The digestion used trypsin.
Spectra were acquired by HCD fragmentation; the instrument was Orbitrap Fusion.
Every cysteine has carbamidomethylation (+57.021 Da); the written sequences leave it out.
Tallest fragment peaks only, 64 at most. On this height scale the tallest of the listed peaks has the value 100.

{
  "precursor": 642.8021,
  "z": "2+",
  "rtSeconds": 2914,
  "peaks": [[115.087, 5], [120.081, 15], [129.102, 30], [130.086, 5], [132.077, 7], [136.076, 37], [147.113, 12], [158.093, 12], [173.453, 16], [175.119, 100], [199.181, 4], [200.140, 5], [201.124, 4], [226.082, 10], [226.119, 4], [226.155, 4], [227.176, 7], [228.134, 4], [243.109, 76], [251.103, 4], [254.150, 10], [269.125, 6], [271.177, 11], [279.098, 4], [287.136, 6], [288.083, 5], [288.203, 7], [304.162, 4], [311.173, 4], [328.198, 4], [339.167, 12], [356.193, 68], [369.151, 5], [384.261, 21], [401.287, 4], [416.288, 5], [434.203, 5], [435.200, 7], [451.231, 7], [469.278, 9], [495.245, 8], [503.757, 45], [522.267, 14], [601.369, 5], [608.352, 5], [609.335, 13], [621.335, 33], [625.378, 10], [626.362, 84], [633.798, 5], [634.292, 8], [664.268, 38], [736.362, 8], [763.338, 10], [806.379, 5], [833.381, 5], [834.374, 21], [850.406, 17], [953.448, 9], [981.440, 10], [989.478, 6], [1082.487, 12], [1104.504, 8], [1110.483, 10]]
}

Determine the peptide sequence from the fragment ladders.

The 2+ precursor at m/z 642.8021 corresponds to a neutral mass of 1283.590 Da.

y ions in order from the C-terminus, measured from water plus a proton (19.018):
y1 175.119: +156.101 = R
y2 304.162: +129.043 = E
y3 451.231: +147.069 = F
y4 522.267: +71.036 = A
y5 621.335: +99.068 = V
y6 736.362: +115.027 = D
y7 850.406: +114.044 = N
Remainder from the last y ion to MH+: 434.19 = an unresolved gap

Reading from the N-terminal end, the b series starts at a proton (1.007):
b2 279.098: +278.091 = a gap that could be D + Y, or F + M, or M + M(+15.99)
b3 435.200: +156.102 = R
b5 664.268: +229.068 = a gap that could be D + N
b6 763.338: +99.070 = V
b7 834.374: +71.036 = A
b8 981.440: +147.066 = F
b9 1110.483: +129.043 = E
Gap between the last b ion and the whole peptide (MH+, less water): 156.10 = R

So far the sequence reads (278.091 Da)RNDVAFER, with masses in place of the unread parts.

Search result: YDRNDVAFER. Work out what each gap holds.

278.091 = YD (calculated 278.090)
Peptide mass: 1283.589 Da (calculated).

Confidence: 99%
Identified fragments: 175.119: y1 | 304.162: y2 | 451.231: y3 | 522.267: y4 | 621.335: y5 | 311.173: y5++ | 736.362: y6 | 850.406: y7 | 503.757: y8++ | 279.098: b2 | 435.200: b3 | 664.268: b5 | 763.338: b6 | 834.374: b7 | 981.440: b8 | 1110.483: b9 | 158.093: y1-NH3 | 287.136: y2-NH3 | 434.203: y3-NH3 | 833.381: y7-NH3 | 989.478: y8-NH3 | 495.245: y8-NH3++ | 1104.504: y9-NH3 | 251.103: a2 | 806.379: a7 | 953.448: a8 | 1082.487: a9 | 633.798: prec-H2O++ | 634.292: prec-NH3++ | 120.081: imm. F | 136.076: imm. Y